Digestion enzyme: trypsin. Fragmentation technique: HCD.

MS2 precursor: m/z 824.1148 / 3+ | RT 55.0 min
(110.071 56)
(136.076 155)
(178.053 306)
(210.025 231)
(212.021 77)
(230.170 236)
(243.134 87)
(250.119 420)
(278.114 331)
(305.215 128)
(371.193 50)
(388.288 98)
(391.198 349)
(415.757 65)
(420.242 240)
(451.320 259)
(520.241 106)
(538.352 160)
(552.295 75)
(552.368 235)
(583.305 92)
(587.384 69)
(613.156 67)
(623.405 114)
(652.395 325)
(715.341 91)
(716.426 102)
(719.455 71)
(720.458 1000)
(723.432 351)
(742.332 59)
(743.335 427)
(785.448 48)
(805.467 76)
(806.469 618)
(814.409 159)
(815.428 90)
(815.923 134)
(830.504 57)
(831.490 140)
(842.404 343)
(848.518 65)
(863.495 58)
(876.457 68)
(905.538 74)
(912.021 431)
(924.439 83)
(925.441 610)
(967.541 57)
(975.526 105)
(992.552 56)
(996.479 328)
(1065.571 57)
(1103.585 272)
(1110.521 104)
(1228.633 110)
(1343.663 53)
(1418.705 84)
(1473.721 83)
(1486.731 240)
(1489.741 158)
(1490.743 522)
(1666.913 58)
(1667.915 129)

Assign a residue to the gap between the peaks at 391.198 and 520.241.
Taking the difference yields 129.043, in agreement with glutamate (E), residue mass 129.043.

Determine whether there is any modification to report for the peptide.
The answer is yes: a TMTpro tag on K8, carbamidomethylation on C10 and a TMTpro tag on K16.

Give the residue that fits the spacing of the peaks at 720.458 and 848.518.
A difference of 128.060 is observed; it matches glutamine (Q), residue mass 128.059.

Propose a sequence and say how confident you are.
NYLEQPGK(+304.21)EC(+57.02)VQPATK(+304.21)
Probability: 99%

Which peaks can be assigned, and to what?
immonium Y 136.08, a2 250.12, b2 278.11, whole tag 305.22, int. LEQ 371.19, b3 391.20, y5-H2O^2 415.76, y1 451.32, b4 520.24, y2 552.37, int. PGK(+304.21) 587.38, y3 623.41, int. PGK(+304.21)E 716.43, y4 720.46, y5-H2O 830.50, y5-NH3 831.49, y5 848.52, y10^2 863.50, int. PGK(+304.21)EC(+57.02) 876.46, y11^2 912.02, y12-NH3^2 967.54, int. PGK(+304.21)EC(+57.02)V 975.53

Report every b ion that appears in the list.
b2, b3 and b4.

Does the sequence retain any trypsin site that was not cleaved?
The number of missed sites is 1: after K8.

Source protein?
Sarcoplasmic/endoplasmic reticulum calcium ATPase 2 (Atp2a2, O55143, Mus musculus), residues 989 to 1004.

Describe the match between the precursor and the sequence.
Computed m/z 824.1134, giving +1.7 ppm error.